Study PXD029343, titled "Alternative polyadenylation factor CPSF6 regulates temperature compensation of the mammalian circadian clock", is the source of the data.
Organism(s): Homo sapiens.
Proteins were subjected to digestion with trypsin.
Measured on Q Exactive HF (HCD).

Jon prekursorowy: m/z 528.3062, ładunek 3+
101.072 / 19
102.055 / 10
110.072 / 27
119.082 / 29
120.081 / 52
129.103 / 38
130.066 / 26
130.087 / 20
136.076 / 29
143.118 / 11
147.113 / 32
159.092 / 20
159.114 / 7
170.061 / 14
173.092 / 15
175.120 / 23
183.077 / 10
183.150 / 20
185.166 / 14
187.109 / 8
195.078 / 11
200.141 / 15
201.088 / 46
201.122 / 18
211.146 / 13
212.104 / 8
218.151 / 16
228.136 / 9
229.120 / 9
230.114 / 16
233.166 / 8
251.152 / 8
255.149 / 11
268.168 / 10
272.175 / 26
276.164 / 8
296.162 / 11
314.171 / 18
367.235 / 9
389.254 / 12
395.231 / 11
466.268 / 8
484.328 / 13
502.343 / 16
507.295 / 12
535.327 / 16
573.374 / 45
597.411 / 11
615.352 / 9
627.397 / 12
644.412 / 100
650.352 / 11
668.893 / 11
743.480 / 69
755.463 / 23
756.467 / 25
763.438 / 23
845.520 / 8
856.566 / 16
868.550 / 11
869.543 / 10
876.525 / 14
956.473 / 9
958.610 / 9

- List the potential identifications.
  #1 TQQVIHIIDFGLAK | very high

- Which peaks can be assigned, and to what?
  101.072 Imm-Q | 110.072 Imm-H | 120.081 Imm-F | 129.103 y1-18 | 130.087 y1-17 | 147.113 y1 | 200.141 y2-18 | 201.122 y2-17 | 212.104 b2-18 | 218.151 y2 | 230.114 b2 | 268.168 y5(2+) | 507.295 y9(2+) | 535.327 y5 | 650.352 y6 | 668.893 y12-17(2+) | 763.438 y7 | 876.525 y8
Probably mixed in: EAIVAALLTR [z=2] - 175.120 y1 | 201.088 b2 | 314.171 b3 | 389.254 y3 | 573.374 y5 | 644.412 y6 | 743.480 y7 | 856.566 y8